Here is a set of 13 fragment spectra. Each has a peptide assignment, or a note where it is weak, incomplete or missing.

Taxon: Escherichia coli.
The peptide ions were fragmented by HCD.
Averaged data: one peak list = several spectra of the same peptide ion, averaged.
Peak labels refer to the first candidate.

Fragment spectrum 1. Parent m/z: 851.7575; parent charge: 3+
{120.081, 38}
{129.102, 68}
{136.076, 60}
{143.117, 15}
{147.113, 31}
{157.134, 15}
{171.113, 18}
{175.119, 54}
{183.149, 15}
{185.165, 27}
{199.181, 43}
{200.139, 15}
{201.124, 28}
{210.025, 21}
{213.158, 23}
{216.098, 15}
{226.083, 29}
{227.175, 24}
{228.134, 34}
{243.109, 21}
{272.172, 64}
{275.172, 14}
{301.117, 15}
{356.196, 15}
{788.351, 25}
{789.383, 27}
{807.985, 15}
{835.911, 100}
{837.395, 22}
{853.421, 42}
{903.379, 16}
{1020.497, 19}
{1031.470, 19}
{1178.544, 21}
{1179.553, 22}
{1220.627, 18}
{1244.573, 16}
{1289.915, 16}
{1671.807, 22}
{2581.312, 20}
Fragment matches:
| m/z | ion |
|---|---|
| 120.081 | imm F |
| 175.119 | y1 |
| 199.181 | a2 |
| 227.175 | b2 |
| 272.172 | y2 |
| 301.117 | internal N[+0.9840]NA |
| 788.351 | y7 |
| 835.911 | y15^2 |
| 903.379 | y8 |
| 1031.470 | y9 |
| 1178.544 | y10 |
| 1179.553 | y10 M+1 |
Candidate peptides:
#1 LLNEN[+0.9840]NALPPLANFKDESGNEPR (confidence 0.30)
#2 LLN[+0.9840]ENNALPPLANFKDESGNEPR (confidence 0.30)
#3 LLNENN[+0.9840]ALPPLANFKDESGNEPR (confidence 0.30)
Localization is not certain.
Protein: Phosphoethanolamine transferase EptC (eptC, P0CB39); Species: Escherichia coli

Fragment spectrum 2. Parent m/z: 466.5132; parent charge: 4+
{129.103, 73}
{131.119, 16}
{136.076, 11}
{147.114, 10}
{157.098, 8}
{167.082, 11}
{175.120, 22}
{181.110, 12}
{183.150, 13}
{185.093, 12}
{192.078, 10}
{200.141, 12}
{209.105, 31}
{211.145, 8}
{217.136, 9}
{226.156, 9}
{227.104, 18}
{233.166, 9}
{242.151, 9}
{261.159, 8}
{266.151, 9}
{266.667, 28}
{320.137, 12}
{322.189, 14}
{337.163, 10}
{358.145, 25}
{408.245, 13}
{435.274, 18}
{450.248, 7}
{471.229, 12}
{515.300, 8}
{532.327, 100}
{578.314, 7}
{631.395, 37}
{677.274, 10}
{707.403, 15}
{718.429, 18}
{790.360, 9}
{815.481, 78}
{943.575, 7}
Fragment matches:
| m/z | ion |
|---|---|
| 157.098 | internal PS-28 |
| 167.082 | internal PS-18 |
| 175.120 | y1 |
| 181.110 | internal AH-28 |
| 183.150 | internal PL-28 |
| 185.093 | internal PS |
| 209.105 | internal AH |
| 211.145 | internal PL |
| 226.156 | internal KP |
| 227.104 | internal PE |
| 233.166 | internal LF-28 |
| 242.151 | b2 |
| 261.159 | internal LF |
| 266.667 | y4^2 |
| 322.189 | y2 |
| 337.163 | internal QAH |
| 358.145 | internal PEM |
| 408.245 | y7^2 |
| 435.274 | y3 |
| 450.248 | b4 |
| 471.229 | internal PEML |
| 515.300 | y4-17 |
| 532.327 | y4 |
| 631.395 | y5 |
| 707.403 | y12^2 |
| 718.429 | y6 |
| 790.360 | b7-17 |
| 815.481 | y7 |
| 943.575 | y8 |
Candidate peptides:
#1 LQAHPEMLKPSVPLFR (confidence 0.99)
Monoisotopic mass: 1862.0237 Da

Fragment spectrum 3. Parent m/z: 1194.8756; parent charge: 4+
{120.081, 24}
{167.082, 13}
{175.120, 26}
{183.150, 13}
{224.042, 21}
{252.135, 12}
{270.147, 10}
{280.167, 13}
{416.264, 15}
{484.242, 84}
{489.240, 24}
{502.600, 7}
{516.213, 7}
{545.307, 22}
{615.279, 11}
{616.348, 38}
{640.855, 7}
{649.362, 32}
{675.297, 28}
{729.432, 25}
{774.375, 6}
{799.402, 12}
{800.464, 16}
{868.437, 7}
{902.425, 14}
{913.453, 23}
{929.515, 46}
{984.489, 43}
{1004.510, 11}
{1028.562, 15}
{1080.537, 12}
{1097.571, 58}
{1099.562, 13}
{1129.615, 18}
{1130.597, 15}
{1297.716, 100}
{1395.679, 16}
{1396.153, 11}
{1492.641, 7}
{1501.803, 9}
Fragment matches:
| m/z | ion |
|---|---|
| 120.081 | imm F |
| 175.120 | y1 |
| 183.150 | a2 |
| 252.135 | internal PAT-18 |
| 270.147 | internal PAT |
| 416.264 | y3 |
| 484.242 | internal PSIAD |
| 489.240 | internal PLYD |
| 545.307 | y4 |
| 616.348 | y5 |
| 640.855 | y12-17^2 |
| 649.362 | y12^2 |
| 675.297 | internal PLYDAD |
| 729.432 | y6 |
| 800.464 | y7 |
| 929.515 | y8 |
| 1028.562 | y9 |
| 1099.562 | y20-18^2 |
| 1129.615 | y10 |
| 1297.716 | y12 |
| 1501.803 | y14 |
Candidate peptides:
#1 LPKIAPASMVVNALPSIADIPLYDADVQQEDGFPATVEALAEQIR (confidence 0.90)
Monoisotopic mass: 4775.4732 Da

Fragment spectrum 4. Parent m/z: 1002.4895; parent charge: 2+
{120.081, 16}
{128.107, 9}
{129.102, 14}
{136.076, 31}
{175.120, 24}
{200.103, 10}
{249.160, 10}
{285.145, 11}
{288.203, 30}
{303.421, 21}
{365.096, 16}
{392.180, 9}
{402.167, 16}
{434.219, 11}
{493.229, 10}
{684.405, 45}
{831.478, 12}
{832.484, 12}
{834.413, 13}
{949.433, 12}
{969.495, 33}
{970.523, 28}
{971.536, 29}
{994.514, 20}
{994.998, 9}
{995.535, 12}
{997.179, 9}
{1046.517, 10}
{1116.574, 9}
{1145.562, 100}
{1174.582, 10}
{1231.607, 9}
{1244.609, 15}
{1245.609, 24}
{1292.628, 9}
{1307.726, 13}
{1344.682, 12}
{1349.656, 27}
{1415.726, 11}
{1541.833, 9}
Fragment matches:
| m/z | ion |
|---|---|
| 120.081 | imm F |
| 129.102 | y1-18 |
| 136.076 | imm Y |
| 365.096 | b3 |
| 684.405 | y7 |
| 831.478 | y8 |
| 832.484 | y8 M+1 |
| 994.514 | y9 |
Candidate peptides:
#1 M[+15.9949]GC[+57.0215]VSFAQLYFPGGVINK (confidence 0.60)

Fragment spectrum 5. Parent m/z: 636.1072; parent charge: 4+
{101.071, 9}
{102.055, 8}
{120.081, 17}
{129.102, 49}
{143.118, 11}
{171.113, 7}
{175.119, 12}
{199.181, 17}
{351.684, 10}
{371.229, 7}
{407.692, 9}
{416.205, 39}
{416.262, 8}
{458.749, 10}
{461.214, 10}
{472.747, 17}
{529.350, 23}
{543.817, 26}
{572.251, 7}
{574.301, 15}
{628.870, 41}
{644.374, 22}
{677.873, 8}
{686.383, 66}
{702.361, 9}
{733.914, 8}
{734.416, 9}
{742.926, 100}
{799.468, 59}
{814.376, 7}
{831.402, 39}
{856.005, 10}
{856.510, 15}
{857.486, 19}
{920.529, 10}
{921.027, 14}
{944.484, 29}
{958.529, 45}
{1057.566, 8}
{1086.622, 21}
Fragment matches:
| m/z | ion |
|---|---|
| 101.071 | imm Q |
| 102.055 | imm E |
| 143.118 | internal GI-28 |
| 171.113 | internal GI |
| 175.119 | y1 |
| 351.684 | b6^2 |
| 407.692 | b7-17^2 |
| 416.205 | b7^2 |
| 416.262 | y3 |
| 461.214 | b4 |
| 472.747 | b8^2 |
| 529.350 | y4 |
| 543.817 | y9^2 |
| 574.301 | b5 |
| 628.870 | y11^2 |
| 644.374 | y5 |
| 677.873 | y12-17^2 |
| 686.383 | y12^2 |
| 702.361 | b6 |
| 733.914 | y13-18^2 |
| 734.416 | y13-17^2 |
| 742.926 | y13^2 |
| 799.468 | y14^2 |
| 814.376 | b7-17 |
| 831.402 | b7 |
| 856.005 | y15^2 |
| 856.510 | y15^2 M+1 |
| 857.486 | y7 |
| 920.529 | y16^2 |
| 921.027 | y16^2 M+1 |
| 944.484 | b8 |
| 958.529 | y8 |
| 1057.566 | b9 |
| 1086.622 | y9 |
Candidate peptides:
#1 M[+15.9949]KNALQELIIDGIKTNVDLQIR (confidence 0.99)
Monoisotopic mass: 2540.3996 Da; Protein: Biotin carboxylase (accC, P24182); Species: Escherichia coli

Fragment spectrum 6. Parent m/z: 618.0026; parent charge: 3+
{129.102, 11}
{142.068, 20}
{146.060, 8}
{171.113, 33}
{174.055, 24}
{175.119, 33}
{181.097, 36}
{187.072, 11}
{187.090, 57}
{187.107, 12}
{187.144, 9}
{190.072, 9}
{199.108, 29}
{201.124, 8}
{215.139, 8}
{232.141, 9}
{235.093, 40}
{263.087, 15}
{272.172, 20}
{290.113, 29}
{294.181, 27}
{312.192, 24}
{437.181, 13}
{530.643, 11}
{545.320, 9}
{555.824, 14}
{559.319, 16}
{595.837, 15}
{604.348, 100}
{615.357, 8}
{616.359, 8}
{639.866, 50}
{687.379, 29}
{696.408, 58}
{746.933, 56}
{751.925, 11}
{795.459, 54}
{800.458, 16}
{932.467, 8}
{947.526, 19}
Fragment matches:
| m/z | ion |
|---|---|
| 171.113 | internal PT-28 |
| 175.119 | y1 |
| 181.097 | internal PT-18 |
| 187.107 | internal SV |
| 187.144 | internal TL-28 |
| 199.108 | internal PT |
| 201.124 | internal LS |
| 215.139 | internal TL |
| 235.093 | a2 |
| 263.087 | b2 |
| 294.181 | internal PTL-18 |
| 312.192 | internal PTL |
| 530.643 | y15^3 |
| 555.824 | y10^2 |
| 595.837 | y11-17^2 |
| 604.348 | y11^2 |
| 639.866 | y12^2 |
| 696.408 | y13^2 |
| 746.933 | y14^2 |
| 795.459 | y15^2 |
Candidate peptides:
#1 MMPTLAPPSVLSAPQRR (confidence 0.90)
Monoisotopic mass: 1850.9859 Da; Protein: Stationary phase-inducible protein CsiE (csiE, P54901); Species: Escherichia coli

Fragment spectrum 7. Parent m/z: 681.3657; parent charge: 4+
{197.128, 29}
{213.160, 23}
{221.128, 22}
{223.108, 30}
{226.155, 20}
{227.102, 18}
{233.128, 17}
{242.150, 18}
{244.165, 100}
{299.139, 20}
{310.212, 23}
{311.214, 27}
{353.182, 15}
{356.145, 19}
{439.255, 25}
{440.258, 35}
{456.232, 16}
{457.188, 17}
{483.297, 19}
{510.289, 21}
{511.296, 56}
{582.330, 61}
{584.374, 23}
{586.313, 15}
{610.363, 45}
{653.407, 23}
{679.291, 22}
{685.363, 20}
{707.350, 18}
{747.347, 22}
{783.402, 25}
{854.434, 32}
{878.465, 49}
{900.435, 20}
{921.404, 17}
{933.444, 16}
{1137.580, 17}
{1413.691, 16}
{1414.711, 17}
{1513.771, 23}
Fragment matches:
| m/z | ion |
|---|---|
| 226.155 | y2-18 |
| 242.150 | b2 |
| 244.165 | y2 |
| 353.182 | b3-17 |
| 483.297 | b4 |
| 783.402 | b8 |
| 854.434 | b9 |
| 878.465 | y15^2 |
Candidate peptides:
#1 LQQLGGGEAIPLEGREENIVFEVPK (confidence 0.90)
Monoisotopic mass: 2721.4337 Da; Protein: 4-hydroxy-3-methylbut-2-enyl diphosphate reductase (ispH, P62623); Species: Escherichia coli

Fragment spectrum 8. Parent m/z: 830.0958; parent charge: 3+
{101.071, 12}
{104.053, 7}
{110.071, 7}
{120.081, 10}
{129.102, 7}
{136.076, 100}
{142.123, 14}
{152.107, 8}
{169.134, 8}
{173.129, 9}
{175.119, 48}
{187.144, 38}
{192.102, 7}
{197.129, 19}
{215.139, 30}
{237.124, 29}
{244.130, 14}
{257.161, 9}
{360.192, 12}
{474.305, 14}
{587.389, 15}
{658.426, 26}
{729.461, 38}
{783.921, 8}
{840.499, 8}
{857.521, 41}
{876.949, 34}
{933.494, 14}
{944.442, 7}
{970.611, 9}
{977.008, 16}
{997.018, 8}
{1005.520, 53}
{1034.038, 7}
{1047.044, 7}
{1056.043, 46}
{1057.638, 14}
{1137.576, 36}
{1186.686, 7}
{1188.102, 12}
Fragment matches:
| m/z | ion |
|---|---|
| 101.071 | imm Q |
| 104.053 | imm M |
| 136.076 | imm Y |
| 175.119 | y1 |
| 187.144 | a2 |
| 197.129 | b2-18 |
| 215.139 | b2 |
| 257.161 | y2-17 |
| 360.192 | b3-18 |
| 474.305 | y4 |
| 587.389 | y5 |
| 658.426 | y6 |
| 729.461 | y7 |
| 783.921 | y14^2 |
| 840.499 | y8-17 |
| 857.521 | y8 |
| 876.949 | y16^2 |
| 933.494 | y17^2 |
| 970.611 | y9 |
| 977.008 | y18^2 |
| 1005.520 | y19^2 |
| 1047.044 | y20-18^2 |
| 1056.043 | y20^2 |
| 1057.638 | y10 |
| 1137.576 | y21^2 |
| 1188.102 | y22^2 |
Candidate peptides:
#1 LTYTGSLGEVMQESIQAALTVVR, carrying a sodium ion in place of a proton (+21.982 Da) at an undetermined site (confidence 0.99)
Protein: Lon protease (lon, P0A9M0); Species: Escherichia coli

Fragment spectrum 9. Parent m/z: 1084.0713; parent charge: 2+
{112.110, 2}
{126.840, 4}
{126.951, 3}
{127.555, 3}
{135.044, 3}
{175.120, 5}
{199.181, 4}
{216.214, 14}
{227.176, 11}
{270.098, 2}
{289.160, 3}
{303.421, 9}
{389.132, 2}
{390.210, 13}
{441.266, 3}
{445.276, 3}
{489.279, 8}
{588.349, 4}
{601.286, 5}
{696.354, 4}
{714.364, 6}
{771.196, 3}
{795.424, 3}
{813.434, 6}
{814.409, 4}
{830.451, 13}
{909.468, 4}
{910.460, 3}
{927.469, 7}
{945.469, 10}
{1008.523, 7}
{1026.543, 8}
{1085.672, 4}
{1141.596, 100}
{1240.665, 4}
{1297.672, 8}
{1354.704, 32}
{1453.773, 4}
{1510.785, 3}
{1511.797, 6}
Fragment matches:
| m/z | ion |
|---|---|
| 175.120 | y1 |
| 199.181 | a2 |
| 227.176 | b2 |
| 289.160 | y2 |
| 389.132 | internal DTDG |
| 390.210 | y3 |
| 441.266 | b4 |
| 489.279 | y4 |
| 588.349 | y5 |
| 696.354 | b7-18 |
| 714.364 | b7 |
| 795.424 | b8-18 |
| 813.434 | b8 |
| 830.451 | y8 |
| 909.468 | b10-18 |
| 910.460 | b10-18 M+1 |
| 927.469 | b10 |
| 945.469 | y9 |
| 1008.523 | b11-18 |
| 1026.543 | b11 |
| 1141.596 | y11 |
| 1240.665 | y12 |
| 1297.672 | y13 |
| 1354.704 | y14 |
| 1453.773 | y15 |
| 1510.785 | y16 |
| 1511.797 | y16 M+1 |
Candidate peptides:
#1 LLVDTDGVGGVPVDGGQVVTNR (confidence 0.99)
Monoisotopic mass: 2166.1281 Da

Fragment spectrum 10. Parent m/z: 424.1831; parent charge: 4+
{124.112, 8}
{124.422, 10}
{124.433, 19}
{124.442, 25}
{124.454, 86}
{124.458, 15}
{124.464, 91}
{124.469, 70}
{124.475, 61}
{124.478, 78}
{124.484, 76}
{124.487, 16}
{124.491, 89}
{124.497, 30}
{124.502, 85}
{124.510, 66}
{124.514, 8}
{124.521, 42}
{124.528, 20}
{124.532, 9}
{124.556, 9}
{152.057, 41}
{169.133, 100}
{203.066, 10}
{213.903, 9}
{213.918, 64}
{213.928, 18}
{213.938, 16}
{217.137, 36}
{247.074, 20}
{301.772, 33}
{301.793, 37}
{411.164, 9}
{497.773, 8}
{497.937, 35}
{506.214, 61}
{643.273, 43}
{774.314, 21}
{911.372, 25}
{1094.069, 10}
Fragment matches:
| m/z | ion |
|---|---|
| 217.137 | a2 |
| 506.214 | y4 |
| 643.273 | y5 |
| 774.314 | y6 |
| 911.372 | y7 |
Candidate peptides:
#1 LMDSAHQHMHNC[+57.0215]GR (confidence 0.90)
Monoisotopic mass: 1692.7031 Da; Protein: Diguanylate cyclase DgcZ (dgcZ, P31129); Species: Escherichia coli

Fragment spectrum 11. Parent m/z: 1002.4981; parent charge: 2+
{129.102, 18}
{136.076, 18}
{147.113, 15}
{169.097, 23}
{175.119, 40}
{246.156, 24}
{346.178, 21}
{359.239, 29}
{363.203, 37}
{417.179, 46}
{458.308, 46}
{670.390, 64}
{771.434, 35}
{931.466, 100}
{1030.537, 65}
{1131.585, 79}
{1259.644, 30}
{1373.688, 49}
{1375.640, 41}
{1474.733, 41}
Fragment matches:
| m/z | ion |
|---|---|
| 175.119 | y1 |
| 246.156 | y2 |
| 359.239 | y3 |
| 417.179 | b4 |
| 458.308 | y4 |
| 670.390 | y6 |
| 771.434 | y7 |
| 931.466 | y8 |
| 1030.537 | y9 |
| 1131.585 | y10 |
| 1259.644 | y11 |
| 1373.688 | y12 |
| 1474.733 | y13 |
Candidate peptides:
#1 MGLDLTNQTVC[+57.0215]TPDVIAR (confidence 0.99)
Monoisotopic mass: 2002.9816 Da; Protein: Pyrimidine-specific ribonucleoside hydrolase RihB (rihB, P33022); Species: Escherichia coli

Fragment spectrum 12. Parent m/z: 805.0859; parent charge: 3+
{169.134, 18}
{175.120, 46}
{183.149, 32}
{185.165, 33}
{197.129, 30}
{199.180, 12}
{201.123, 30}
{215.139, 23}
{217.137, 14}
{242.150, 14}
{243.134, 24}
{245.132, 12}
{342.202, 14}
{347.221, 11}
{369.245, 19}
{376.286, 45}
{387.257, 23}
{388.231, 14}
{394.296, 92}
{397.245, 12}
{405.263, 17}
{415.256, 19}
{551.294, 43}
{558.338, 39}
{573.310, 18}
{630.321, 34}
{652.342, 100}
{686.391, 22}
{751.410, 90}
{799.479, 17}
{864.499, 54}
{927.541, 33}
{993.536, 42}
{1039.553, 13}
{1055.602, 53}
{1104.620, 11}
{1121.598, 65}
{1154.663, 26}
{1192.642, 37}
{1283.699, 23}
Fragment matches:
| m/z | ion |
|---|---|
| 175.120 | y1 |
| 197.129 | internal TL-18 |
| 201.123 | internal VT |
| 215.139 | internal TL |
| 217.137 | a2 |
| 243.134 | internal EL |
| 245.132 | b2 |
| 342.202 | internal ELV |
| 388.231 | y3 |
| 551.294 | y4 |
| 652.342 | y5 |
| 751.410 | y6 |
| 864.499 | y7 |
| 993.536 | y8 |
| 1121.598 | y10 |
| 1192.642 | y11 |
Candidate peptides:
#1 MLN[+0.9840]TLIVGASGYAGAELVTYVNR (confidence 0.90)
Monoisotopic mass: 2412.2359 Da; Protein: N-acetyl-gamma-glutamyl-phosphate reductase (argC, P11446); Species: Escherichia coli

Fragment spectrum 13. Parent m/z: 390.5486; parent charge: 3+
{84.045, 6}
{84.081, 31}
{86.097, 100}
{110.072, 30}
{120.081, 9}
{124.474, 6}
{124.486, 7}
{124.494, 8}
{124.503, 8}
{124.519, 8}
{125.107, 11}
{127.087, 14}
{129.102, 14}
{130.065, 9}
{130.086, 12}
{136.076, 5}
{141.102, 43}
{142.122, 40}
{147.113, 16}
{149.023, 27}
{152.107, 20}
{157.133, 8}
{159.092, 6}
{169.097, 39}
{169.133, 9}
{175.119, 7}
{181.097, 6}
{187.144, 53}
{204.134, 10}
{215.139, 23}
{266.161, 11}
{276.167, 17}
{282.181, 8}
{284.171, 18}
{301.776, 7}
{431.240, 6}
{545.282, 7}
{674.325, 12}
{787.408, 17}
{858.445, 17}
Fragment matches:
| m/z | ion |
|---|---|
| 84.045 | imm E-18 |
| 84.081 | imm K-17 |
| 86.097 | imm L/I |
| 110.072 | imm H |
| 120.081 | imm F |
| 129.102 | y1-18 |
| 130.086 | y1-17 |
| 141.102 | internal PA-28 |
| 147.113 | y1 |
| 169.097 | internal PA |
| 187.144 | a2 |
| 215.139 | b2 |
| 266.161 | y2-18 |
| 282.181 | internal PAL |
| 284.171 | y2 |
| 431.240 | y3 |
| 545.282 | y4 |
| 674.325 | y5 |
| 787.408 | y6 |
| 858.445 | y7 |
Candidate peptides:
#1 LTPALENFHK (confidence 0.99)
Monoisotopic mass: 1168.6241 Da; Protein: HTH-type transcriptional regulator MetR (metR, P0A9F9); Species: Escherichia coli